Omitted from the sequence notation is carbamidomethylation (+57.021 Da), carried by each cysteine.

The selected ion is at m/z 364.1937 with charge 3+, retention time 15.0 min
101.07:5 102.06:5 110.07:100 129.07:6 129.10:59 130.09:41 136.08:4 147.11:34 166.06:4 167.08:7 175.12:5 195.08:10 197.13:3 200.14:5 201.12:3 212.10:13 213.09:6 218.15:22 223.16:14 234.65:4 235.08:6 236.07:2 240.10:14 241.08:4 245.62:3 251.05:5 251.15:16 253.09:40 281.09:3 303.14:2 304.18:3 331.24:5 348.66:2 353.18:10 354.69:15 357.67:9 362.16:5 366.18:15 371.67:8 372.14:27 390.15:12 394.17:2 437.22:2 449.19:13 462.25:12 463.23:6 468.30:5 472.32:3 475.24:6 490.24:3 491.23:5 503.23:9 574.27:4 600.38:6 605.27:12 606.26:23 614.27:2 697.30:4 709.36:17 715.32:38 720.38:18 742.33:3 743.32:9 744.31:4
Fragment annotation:
- 147.11: y1 +K
- 218.15: y2 +A
- 331.24: y3 +I
- 468.30: y4 +H
- 234.65: y4^2
- 720.38: y6 +HD
- 437.22: b7^2
- 129.10: y1-H2O
- 130.09: y1-NH3
- 200.14: y2-H2O
- 201.12: y2-NH3
- 240.10: b2-H2O
- 241.08: b2-NH3
- 353.18: b3-H2O
- 490.24: b4-H2O
- 491.23: b4-NH3
- 245.62: b4-H2O^2
- 605.27: b5-H2O
- 606.26: b5-NH3
- 303.14: b5-H2O^2
- 742.33: b6-H2O
- 743.32: b6-NH3
- 371.67: b6-H2O^2
- 101.07: a1
- 223.16: IH-CO internal
- 251.15: IH internal
- 253.09: HD internal
- 366.18: IHD internal
- 390.15: HDH internal
- 102.06: immonium E
- 110.07: immonium H
Ranking:
- QEIHDHIAK (confidence 99%)
Modifications: none | Chemical formula: C47H75N15O15 | Error: +2.3 ppm | Intensity explained: 66% | Bonds covered: 5 of 8 | From protein: Fructose-bisphosphate aldolase class 1 (fda, A0AA87NQC8) | Protein positions: 195-203 | Residues whose order the peaks leave open: Q1-I3, H4-D5

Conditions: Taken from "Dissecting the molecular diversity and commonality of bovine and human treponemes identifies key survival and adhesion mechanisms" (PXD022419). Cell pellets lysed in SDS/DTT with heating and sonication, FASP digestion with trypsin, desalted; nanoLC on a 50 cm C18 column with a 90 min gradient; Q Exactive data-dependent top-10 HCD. Sample conditions: material: cell pellet. Protease: trypsin. Data were collected on Q Exactive.